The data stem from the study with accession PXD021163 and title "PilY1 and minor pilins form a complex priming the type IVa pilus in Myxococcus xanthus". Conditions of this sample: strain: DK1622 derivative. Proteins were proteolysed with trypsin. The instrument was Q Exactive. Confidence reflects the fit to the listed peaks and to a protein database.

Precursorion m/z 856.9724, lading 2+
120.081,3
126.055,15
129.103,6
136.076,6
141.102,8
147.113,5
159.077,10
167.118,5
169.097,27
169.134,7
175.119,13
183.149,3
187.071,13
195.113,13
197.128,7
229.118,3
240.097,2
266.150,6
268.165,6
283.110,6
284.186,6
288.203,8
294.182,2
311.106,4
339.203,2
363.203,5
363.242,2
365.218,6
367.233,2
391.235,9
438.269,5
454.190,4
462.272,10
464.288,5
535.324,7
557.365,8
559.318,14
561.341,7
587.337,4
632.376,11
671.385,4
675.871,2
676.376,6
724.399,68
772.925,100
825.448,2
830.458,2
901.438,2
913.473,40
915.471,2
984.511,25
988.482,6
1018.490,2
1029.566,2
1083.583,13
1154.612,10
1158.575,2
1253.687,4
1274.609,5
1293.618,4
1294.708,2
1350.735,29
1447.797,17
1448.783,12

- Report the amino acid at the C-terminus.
  R, arginine.

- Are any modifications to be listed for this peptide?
  No.

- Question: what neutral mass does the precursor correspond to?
  Applying (m/z − 1.00728) × 2 yields 1711.930 Da.

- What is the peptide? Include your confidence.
  PAPPPVAVAPAADAAELR
Posterior probability: 99%
Not ruled out: none in contention

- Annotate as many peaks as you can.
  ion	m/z
a2	141.10
AD-CO internal	159.08
PP-CO internal	167.12
b2	169.10
PV-CO internal	169.13
y1	175.12
AD internal	187.07
PP internal	195.11
PV internal	197.13
b3	266.15
PVA internal	268.17
y2	288.20
PPV internal	294.18
AVAP internal	339.20
b4	363.20
PPVA internal	365.22
PVAV internal	367.23
PPPV internal	391.24
PVAVA internal	438.27
PPPVA internal	462.27
PPVAV internal	464.29
PPVAVA internal	535.32
b6	559.32
PPPVAV internal	561.34
y14++	675.87
y15++	724.40
y16++	772.93
y9	913.47
y10	984.51
y11	1083.58
b13	1154.61
y13	1253.69
y14	1350.74
y15	1447.80

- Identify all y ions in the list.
  y1, y2, y9, y10, y11, y13, y14, y15 and y16.

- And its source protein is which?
  Response regulator FrzS (frzS, Q1D4U9), residues 267 to 284.

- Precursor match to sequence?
  The theoretical m/z is 856.9701, which gives an error of +2.6 ppm.